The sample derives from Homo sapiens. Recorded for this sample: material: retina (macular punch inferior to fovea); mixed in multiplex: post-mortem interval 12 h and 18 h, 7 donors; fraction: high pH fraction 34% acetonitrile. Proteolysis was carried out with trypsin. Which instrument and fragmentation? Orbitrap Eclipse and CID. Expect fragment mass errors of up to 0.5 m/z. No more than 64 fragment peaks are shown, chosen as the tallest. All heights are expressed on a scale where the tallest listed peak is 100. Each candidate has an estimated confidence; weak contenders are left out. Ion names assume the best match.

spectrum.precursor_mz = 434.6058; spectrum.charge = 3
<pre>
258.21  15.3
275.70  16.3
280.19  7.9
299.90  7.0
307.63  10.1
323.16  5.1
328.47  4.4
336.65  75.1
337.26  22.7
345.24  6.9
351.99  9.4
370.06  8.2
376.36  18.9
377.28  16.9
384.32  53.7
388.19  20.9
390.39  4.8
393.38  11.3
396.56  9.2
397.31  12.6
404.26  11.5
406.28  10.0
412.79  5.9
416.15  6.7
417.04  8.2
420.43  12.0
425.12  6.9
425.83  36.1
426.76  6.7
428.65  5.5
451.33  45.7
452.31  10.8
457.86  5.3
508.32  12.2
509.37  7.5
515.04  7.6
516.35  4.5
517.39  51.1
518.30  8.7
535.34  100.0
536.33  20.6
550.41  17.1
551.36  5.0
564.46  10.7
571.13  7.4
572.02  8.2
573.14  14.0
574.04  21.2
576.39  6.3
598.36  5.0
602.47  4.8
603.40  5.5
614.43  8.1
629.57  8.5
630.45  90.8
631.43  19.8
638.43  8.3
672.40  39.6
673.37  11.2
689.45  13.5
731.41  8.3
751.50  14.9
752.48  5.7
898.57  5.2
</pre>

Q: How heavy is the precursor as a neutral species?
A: In daltons, 1300.796, from (m/z − 1.00728) × 3.

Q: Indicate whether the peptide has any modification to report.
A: Reportable modification: yes; a TMTpro tag on the N-terminus.

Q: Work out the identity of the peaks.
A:
mz,ion
388.19,y3
535.34,y4
672.40,y5
336.65,y5++
393.38,y6++
898.57,y7
404.26,b1
517.39,b2
630.45,b3
384.32,b4++
457.86,b5++
515.04,b6++
564.46,b7++
376.36,a1
602.47,a3
518.30,b2 iso1
536.33,y4 iso1
631.43,b3 iso1
673.37,y5 iso1

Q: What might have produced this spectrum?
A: [TMTpro]-VLIHFNVR
Confidence: 99%

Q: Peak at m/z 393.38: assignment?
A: m/z 393.38 is due to y6++, that is, the last 6 residues (IHFNVR), charge 2+.

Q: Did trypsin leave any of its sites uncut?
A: No site was missed.

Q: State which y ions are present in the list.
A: y3, y4, y5, y6 and y7.

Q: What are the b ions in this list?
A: b1, b2, b3, b4, b5, b6 and b7.